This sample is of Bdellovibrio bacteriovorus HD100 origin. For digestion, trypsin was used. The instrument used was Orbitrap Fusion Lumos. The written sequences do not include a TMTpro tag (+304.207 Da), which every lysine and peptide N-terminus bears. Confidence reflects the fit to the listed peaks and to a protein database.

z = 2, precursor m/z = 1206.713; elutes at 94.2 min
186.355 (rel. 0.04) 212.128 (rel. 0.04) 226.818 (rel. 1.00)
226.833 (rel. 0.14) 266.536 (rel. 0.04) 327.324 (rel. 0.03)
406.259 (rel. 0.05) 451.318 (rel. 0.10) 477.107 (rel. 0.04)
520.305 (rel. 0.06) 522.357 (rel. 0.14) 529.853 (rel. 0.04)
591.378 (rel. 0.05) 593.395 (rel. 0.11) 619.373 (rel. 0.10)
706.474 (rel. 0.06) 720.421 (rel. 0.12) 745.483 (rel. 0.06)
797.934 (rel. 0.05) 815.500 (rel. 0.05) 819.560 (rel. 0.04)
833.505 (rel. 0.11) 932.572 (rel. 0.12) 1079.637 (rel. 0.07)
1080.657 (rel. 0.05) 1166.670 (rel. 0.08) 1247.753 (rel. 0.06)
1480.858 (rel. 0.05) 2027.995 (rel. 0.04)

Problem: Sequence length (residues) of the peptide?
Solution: 17 residues long.

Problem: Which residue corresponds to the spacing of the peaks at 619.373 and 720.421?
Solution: The spacing comes out at 101.048. That corresponds to threonine (T), residue mass 101.048.

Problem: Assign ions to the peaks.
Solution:
mz,ion
451.318,y1 +K
522.357,y2 +A
593.395,y3 +A
706.474,y4 +L
819.560,y5 +L
1480.858,y11
406.259,b1 +T
520.305,b2 +N
619.373,b3 +V
720.421,b4 +T
833.505,b5 +L
932.572,b6 +V
1079.637,b7 +F
1166.670,b8 +S
815.500,b5-H2O
591.378,a3

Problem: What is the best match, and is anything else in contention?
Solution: TNVTLVFSPMQALLAAK
Assignment confidence: 99%

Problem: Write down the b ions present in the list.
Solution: b1, b2, b3, b4, b5, b6, b7 and b8.

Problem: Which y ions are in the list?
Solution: y1, y2, y3, y4, y5 and y11.

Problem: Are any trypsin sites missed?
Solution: Missed sites: 0.

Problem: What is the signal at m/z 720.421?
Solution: The peak at m/z 720.421 is the ion b4, which here means the first 4 residues (TNVT), charge 1+.